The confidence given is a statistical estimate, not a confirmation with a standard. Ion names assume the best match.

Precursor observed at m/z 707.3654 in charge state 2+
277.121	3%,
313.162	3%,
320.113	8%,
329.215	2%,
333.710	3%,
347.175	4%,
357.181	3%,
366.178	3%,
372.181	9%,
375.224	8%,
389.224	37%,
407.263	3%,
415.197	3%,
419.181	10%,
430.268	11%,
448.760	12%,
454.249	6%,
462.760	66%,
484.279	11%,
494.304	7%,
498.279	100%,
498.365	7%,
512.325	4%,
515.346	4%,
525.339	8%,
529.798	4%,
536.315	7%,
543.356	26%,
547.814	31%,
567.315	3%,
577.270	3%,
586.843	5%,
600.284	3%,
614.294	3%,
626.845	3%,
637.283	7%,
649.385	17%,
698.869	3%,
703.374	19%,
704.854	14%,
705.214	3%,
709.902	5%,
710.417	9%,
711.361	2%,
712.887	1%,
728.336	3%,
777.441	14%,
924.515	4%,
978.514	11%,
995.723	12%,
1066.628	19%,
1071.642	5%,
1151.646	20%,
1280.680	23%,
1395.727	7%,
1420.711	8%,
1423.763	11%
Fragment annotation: 320.11 y3, 419.18 y4, 637.28 y6, 512.33 b4, 649.39 b5, 777.44 b6, 389.22 b6++, 924.52 b7, 462.76 b7++, 498.28 b8++, 547.81 b9++, 1151.65 b10, 1280.68 b11, 494.30 b4-H2O, 454.25 b7-NH3++, 978.51 b8-NH3, 567.32 b10-H2O++, 347.18 internal QFA, 357.18 internal AVGE
Proposed peptide: LRLEHQFAVGED, high, 99%
Molecular formula: C62H96N18O20 | Monoisotopic mass: 1412.7048 Da | Intensity explained: 59% | Cleavages seen: 8 of 11

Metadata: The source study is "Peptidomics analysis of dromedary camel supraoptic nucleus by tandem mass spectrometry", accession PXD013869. The sample material stems from Camelus dromedarius. Experimental condition: run type: fraction series; material: supraoptic nucleus; setting: summer; extract: aqueous 2,5-dihydroxybenzoic acid extract, C18 HPLC fraction. Note that the peptides were measured with no protease digestion. Data were collected on impact HD.